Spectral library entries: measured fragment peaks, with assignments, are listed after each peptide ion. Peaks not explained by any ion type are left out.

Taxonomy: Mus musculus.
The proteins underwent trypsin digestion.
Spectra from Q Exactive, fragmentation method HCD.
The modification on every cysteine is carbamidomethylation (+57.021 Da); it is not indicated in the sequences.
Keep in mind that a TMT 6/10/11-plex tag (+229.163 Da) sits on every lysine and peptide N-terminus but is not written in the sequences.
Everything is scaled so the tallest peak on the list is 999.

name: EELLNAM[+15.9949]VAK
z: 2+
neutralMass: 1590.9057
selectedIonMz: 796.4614
mz_values: [230.171,331.218,359.214,376.276,447.314,460.261,488.256,546.382,573.345,601.340,629.418,700.457,714.424,764.462,814.500,828.468,899.505,927.583,982.539,1040.670,1081.610]
intensity_values: [999,127,199,373,258,98,490,116,101,316,177,101,169,463,120,209,149,74,84,44,48]
ann: ["tag ion","a1","b1","y1","y2","a2","b2","y3","a3","b3","y4-CH4SO","y5-CH4SO","b4","y5","y6-CH4SO","b5","b6","y7-CH4SO","b7-CH4SO","y8-CH4SO","b8-CH4SO"]
Match confidence: 99%

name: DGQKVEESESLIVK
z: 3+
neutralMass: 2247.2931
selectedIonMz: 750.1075
mz_values: [230.171,345.197,376.276,444.272,475.345,493.806,530.277,558.327,588.429,622.849,666.364,701.512,730.886,744.436,765.396,774.402,774.904,788.546,821.939,822.439,830.944,952.559,953.061,1004.621]
intensity_values: [999,375,912,234,708,206,107,309,401,342,191,137,330,117,238,352,415,176,156,181,180,103,173,103]
ann: ["tag ion","b1","y1","b4²⁺","y2","b5²⁺","b3","b6²⁺","y3","b7²⁺","b8²⁺","y4","b9²⁺","precursor-NH3³⁺","b10-H2O²⁺","b10²⁺","b10²⁺ M+1","y5","b11-H2O²⁺","b11-H2O²⁺ M+1","b11²⁺","y13²⁺","y13²⁺ M+1","y7"]
Match confidence: 99%

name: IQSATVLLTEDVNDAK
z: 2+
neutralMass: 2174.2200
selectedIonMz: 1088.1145
mz_values: [230.170,315.259,343.254,376.276,447.313,471.313,530.351,558.346,562.340,629.382,676.383,712.420,730.430,758.425,775.451,811.487,829.504,890.480,942.582,1120.571]
intensity_values: [999,189,272,262,686,199,61,156,270,176,81,74,226,117,112,116,164,57,171,56]
ann: ["tag ion","a1","b1","y1","y2","b2","a3","b3","y3","b4","y4","b5-H2O","b5","y5-NH3","y5","b6-H2O","b6","y6","b7","y8"]
Match confidence: 99%

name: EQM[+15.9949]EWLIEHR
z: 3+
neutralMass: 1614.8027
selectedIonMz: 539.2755
mz_values: [102.056,110.072,158.093,159.092,175.119,230.171,249.099,267.109,294.170,312.178,331.219,359.212,441.221,487.272,554.305,570.308,634.309,667.389,699.352,763.350,853.466]
intensity_values: [173,472,77,999,490,974,101,66,74,591,82,208,159,516,374,143,104,263,301,293,71]
ann: ["E immonium","H immonium","y1-NH3","W immonium","y1","tag ion","int. EH-H2O","int. EH","y2-H2O","y2","a1","b1","y3","b2","y4","b3-CH4SO","b3","y5","b4-CH4SO","b4","y6"]
Match confidence: 99%

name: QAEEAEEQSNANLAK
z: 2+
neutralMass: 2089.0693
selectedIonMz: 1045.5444
mz_values: [230.170,330.234,358.229,376.276,401.271,429.266,447.313,530.314,558.309,560.398,659.358,674.440,687.351,730.390,745.478,758.388,859.434,859.517,887.431,946.551,1016.474,1036.534,1037.036,1057.591,1074.610,1144.529,1203.652,1231.562,1332.697,1345.606,1403.729]
intensity_values: [999,329,700,629,108,317,487,152,429,180,109,173,451,47,132,225,55,78,332,132,219,67,200,38,52,115,58,47,59,30,49]
ann: ["tag ion","a1","b1","y1","a2","b2","y2","a3","b3","y3","a4","y4","b4","a5","y5","b5","a6","y6","b6","y7","b7","precursor-H2O²⁺","precursor-NH3²⁺","y8-NH3","y8","b8","y9","b9","y10","b10","y11"]
Match confidence: 99%